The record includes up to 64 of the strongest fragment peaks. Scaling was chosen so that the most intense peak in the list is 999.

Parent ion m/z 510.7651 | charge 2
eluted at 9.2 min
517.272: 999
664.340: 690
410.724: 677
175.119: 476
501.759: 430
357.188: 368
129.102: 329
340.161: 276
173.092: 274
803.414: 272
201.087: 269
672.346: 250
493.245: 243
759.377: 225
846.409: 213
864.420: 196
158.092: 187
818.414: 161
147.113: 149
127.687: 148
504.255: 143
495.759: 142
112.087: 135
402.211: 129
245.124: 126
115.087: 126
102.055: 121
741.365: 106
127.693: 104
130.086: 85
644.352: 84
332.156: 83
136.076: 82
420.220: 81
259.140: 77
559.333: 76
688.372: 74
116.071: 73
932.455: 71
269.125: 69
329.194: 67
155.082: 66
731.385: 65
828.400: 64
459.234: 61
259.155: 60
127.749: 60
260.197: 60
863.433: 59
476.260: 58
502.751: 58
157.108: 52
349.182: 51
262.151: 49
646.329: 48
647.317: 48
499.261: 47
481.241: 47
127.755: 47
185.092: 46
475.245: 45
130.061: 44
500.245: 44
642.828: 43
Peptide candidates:
* AERFPASSR (confidence 0.99)
Modified residues: none
Chemical formula: C43H69N15O14
Calculated monoisotopic mass: 1019.5148 Da
Bonds covered: 8 of 8
Assigned peaks: 102.055 [Imm-E], 112.087 [Imm-R-NH3], 157.108 [y1-H2O], 158.092 [y1-NH3], 173.092 [a2], 175.119 [y1], 201.087 [b2], 245.124 [y2-NH3], 259.140 [y5++], 262.151 [y2], 329.194 [a3], 332.156 [y3-NH3], 340.161 [b3-NH3], 349.182 [y3], 357.188 [b3], 402.211 [y4-H2O], 410.724 [y7++], 420.220 [y4], 475.245 [y8++], 476.260 [a4], 499.261 [y5-H2O], 500.245 [y5-NH3], 501.759 [precursor-H2O++], 504.255 [b4], 517.272 [y5], 644.352 [a6], 646.329 [y6-H2O], 647.317 [y6-NH3], 664.340 [y6], 672.346 [b6], 731.385 [a7], 741.365 [b7-H2O], 759.377 [b7], 803.414 [y7-NH3], 818.414 [a8], 828.400 [b8-H2O], 846.409 [b8], 932.455 [y8-NH3]

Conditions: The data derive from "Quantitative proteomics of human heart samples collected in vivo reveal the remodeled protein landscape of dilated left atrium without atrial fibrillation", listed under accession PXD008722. The origin of the sample is Homo sapiens. enzyme=trypsin. Fragmentation was carried out by HCD, with Q Exactive as the instrument.